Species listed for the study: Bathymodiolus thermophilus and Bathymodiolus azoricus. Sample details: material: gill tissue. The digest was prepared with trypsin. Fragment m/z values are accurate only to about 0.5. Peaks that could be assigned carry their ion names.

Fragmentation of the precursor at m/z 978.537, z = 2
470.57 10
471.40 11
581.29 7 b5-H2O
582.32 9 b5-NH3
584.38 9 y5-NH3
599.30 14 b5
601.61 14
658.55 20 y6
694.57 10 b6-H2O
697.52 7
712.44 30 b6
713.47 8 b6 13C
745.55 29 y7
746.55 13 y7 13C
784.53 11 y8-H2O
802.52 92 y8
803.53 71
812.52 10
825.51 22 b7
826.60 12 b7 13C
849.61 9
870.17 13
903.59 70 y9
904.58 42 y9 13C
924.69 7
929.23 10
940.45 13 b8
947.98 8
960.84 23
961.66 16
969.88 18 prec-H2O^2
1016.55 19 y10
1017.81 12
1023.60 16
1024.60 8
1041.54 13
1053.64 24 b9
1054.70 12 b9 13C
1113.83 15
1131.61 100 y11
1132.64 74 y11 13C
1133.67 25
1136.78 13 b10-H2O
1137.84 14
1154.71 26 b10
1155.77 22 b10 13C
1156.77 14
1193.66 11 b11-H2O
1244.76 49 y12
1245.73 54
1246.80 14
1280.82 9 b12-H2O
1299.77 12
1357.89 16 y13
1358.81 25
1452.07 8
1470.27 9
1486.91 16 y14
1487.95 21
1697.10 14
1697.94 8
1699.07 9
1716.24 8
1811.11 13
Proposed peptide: IQDIEIIDLTGSGNNILK, probability 0.99
Mods: none; Intensity explained: 61%; Backbone bonds with an ion: 9 of 17; Observed mass: 1955.059 Da; Residues whose order the peaks leave open: I1-I4, G13-K18